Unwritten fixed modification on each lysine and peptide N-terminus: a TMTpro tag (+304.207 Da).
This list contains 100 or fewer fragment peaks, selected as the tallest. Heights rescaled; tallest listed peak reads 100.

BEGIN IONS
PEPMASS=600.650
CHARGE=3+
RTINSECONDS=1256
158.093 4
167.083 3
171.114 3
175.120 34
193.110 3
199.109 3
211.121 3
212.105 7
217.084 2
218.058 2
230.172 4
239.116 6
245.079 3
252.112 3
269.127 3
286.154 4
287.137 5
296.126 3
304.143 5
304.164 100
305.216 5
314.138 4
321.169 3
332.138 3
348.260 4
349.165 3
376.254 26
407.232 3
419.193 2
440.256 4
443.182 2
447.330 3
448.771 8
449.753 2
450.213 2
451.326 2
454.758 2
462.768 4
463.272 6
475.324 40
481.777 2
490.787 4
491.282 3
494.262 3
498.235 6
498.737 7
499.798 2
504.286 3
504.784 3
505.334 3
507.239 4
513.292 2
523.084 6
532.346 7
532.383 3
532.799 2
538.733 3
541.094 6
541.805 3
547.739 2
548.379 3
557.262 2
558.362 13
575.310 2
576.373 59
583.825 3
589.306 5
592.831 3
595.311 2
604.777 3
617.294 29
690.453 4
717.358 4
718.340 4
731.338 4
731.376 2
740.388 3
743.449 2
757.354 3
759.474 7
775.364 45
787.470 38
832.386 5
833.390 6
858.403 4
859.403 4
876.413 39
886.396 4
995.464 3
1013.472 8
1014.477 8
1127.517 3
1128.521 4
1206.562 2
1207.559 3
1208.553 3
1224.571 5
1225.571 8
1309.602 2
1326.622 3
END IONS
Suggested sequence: AVTPNHTGTPTDER (prob. 0.99)
Elemental formula: C69[13C]7H123N21[15N]2O27
Matched intensity: 78%
Bond coverage: 12 of 13
Protein: Isoform 2 of Phosphatidylinositol 4-phosphate 5-kinase type-1 gamma (Pip5k1c, O70161-2)
Organism: Mus musculus
Measured neutral mass: 1798.928 Da
Fragment assignments: [(158.093, "y1-NH3"), (171.114, "internal TP-CO"), (175.120, "y1"), (199.109, "internal TP"), (211.121, "internal HT-CO"), (212.105, "internal PN"), (217.084, "internal TD"), (239.116, "internal HT"), (245.079, "internal DE"), (252.112, "y4-NH3²⁺"), (286.154, "y2-H2O"), (287.137, "y2-NH3"), (296.126, "internal PTD-H2O"), (304.164, "y2"), (305.216, "tag ion"), (314.138, "internal PTD"), (348.260, "a1"), (349.165, "internal PNH"), (376.254, "b1"), (419.193, "y3"), (443.182, "internal PTDE"), (447.330, "a2"), (450.213, "internal TPNH"), (462.768, "b6²⁺"), (475.324, "b2"), (498.235, "y9-H2O²⁺"), (498.737, "y9-H2O²⁺ 13C"), (504.286, "b7-H2O²⁺"), (504.784, "b7-NH3²⁺"), (507.239, "y9²⁺"), (513.292, "b7²⁺"), (532.799, "b8-H2O²⁺"), (541.805, "b8²⁺"), (548.379, "a3"), (558.362, "b3-H2O"), (576.373, "b3"), (617.294, "y5"), (718.340, "y6"), (757.354, "y7-H2O"), (759.474, "a5"), (775.364, "y7"), (787.470, "b5"), (858.403, "y8-H2O"), (859.403, "y8-H2O 13C"), (876.413, "y8"), (995.464, "y9-H2O"), (1013.472, "y9"), (1014.477, "y9 13C"), (1127.517, "y10"), (1128.521, "y10 13C"), (1206.562, "y11-H2O"), (1207.559, "y11-H2O 13C"), (1208.553, "y11-H2O 13C2"), (1224.571, "y11")]

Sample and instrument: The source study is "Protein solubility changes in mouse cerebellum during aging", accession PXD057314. Organism(s): Mus musculus. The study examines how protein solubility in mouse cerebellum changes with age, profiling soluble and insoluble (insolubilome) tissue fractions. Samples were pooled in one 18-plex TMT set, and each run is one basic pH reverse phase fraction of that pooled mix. Recorded for this sample: run type: fraction series; material: cerebellum; fraction: 42. Digestion: trypsin. Instrument: Orbitrap Exploris 480, HCD.